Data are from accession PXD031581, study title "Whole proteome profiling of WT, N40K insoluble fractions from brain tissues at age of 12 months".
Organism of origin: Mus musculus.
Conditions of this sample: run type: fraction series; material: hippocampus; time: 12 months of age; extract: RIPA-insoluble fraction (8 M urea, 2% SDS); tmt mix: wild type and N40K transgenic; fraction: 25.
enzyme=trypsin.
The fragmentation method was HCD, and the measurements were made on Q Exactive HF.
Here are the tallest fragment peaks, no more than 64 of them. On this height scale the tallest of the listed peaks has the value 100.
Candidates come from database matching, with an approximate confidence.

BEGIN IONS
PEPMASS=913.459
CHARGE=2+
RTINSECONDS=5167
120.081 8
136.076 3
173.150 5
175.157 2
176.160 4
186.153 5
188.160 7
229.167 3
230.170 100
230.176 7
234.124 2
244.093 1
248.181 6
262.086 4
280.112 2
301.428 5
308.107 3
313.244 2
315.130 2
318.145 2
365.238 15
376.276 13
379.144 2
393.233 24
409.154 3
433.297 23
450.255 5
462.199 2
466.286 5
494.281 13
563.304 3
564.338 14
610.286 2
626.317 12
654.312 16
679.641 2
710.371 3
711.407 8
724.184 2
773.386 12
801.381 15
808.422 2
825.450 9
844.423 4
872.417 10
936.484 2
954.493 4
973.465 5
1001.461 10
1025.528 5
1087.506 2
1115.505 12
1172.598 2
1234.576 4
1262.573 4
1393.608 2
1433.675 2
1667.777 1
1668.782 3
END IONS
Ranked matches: {"(+229.16)-YTC(+57.02)FAENFMGK(+229.16)": 0.99}
Formula: C77[13C]8H126N16[15N]2O22S2
Backbone bonds with an ion: 10 of 10
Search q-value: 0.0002
Protein: Contactin-2 (Cntn2, Q61330)
Protein positions: 488-498
Order taken from the database: none
Explained peaks: y1 = 376.28 | y2 = 433.30 | y3 = 564.34 | y4 = 711.41 | y5 = 825.45 | y6 = 954.49 | y7 = 1025.53 | y8 = 1172.60 | y10 = 1433.68 | b1 = 393.23 | b2 = 494.28 | b3 = 654.31 | b4 = 801.38 | b5 = 872.42 | b6 = 1001.46 | b7 = 1115.51 | b8 = 1262.57 | b9 = 1393.61 | y5-NH3 = 808.42 | y6-H2O = 936.48 | a1 = 365.24 | a2 = 466.29 | a3 = 626.32 | a4 = 773.39 | a5 = 844.42 | a6 = 973.47 | a7 = 1087.51 | a8 = 1234.58 | internal-EN = 244.09 | internal-TC(+57.02) = 262.09 | internal-C(+57.02)F-CO = 280.11 | internal-C(+57.02)F = 308.11 | internal-AEN = 315.13 | internal-C(+57.02)FA = 379.14 | internal-TC(+57.02)F = 409.15 | internal-FAEN = 462.20 | imm. F = 120.08 | imm. Y = 136.08 | intact tag = 230.17